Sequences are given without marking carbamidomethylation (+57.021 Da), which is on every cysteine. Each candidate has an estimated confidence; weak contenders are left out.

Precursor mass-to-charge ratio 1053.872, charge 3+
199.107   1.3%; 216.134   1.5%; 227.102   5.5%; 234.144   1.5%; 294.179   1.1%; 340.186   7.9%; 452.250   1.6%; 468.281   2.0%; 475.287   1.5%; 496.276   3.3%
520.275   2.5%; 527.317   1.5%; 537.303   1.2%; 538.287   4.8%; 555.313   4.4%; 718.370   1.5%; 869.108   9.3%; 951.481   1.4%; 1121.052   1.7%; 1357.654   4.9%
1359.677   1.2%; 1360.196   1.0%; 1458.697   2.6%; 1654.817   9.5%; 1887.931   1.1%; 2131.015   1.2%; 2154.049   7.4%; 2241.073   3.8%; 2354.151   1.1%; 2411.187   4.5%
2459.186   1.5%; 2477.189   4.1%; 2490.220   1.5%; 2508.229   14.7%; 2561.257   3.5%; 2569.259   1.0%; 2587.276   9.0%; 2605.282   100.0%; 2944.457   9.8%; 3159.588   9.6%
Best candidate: SKPELPPGLSPEATTPVTPCRPEGGEAGLSK
Reliability: fairly confident, 90%
Mods: only the fixed ones
Formula: C136H223N37O47S
Calculated mass: 3158.5918 Da
Intensity explained: 87%
Backbone bonds with an ion: 14 of 30
Residues whose order the peaks leave open: S1-K2, P3-E4, P11-T15, P16-V17, P19-E23, G24-E26, A27-L29, S30-K31
Matched peaks:
ion	m/z
y26	2605.28
y25	2508.23
y29	2944.46
p	3159.59
y16	1654.82
y26-H2O	2587.28
int(PEL)	340.19
y21	2154.05
int(PE)	227.10
y13	1357.65
b5-NH3	538.29
y24	2411.19
b5	555.31
y22	2241.07
y14	1458.70
int(KPEL)	468.28
y22++	1121.05
int(PPGLS)	452.25
y2	234.14
y5	475.29
y8	718.37
a5	527.32
y25-H2O	2490.22
b2	216.13
b2-NH3	199.11
b5-H2O	537.30
y27++	1359.68
y23	2354.15

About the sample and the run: Sample species: Cricetulus griseus. Recorded for this sample: strain: CHO cells; material: cells; extract: membrane fraction. Digestion enzyme: trypsin. Instrument = Q Exactive HF. Processing: isotope clusters collapsed and converted to charge 1; other peaks left as measured.